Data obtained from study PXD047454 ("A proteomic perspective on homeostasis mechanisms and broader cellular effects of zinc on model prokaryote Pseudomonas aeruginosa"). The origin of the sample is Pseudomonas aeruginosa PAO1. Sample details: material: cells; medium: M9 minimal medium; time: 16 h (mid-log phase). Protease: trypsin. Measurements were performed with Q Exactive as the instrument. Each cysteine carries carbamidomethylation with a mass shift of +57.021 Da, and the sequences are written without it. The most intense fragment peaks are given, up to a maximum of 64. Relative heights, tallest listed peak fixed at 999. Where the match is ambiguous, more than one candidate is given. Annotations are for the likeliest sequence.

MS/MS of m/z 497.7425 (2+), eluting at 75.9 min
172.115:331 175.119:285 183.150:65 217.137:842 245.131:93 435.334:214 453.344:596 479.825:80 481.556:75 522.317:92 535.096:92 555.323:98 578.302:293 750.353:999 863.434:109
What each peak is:
mz,ion
175.12,y1
578.30,y5
750.35,y7
863.43,y8
245.13,b2
217.14,a2
Peptide matches:
1. MIGDNAAFR | near certain, 99%
Modified residues: none | Formula: C42H67N13O13S | Precursor mass error: +0.2 ppm | Bonds covered: 4 of 8 | Taxon: Pseudomonas aeruginosa | Precursor neutral mass: 993.470 Da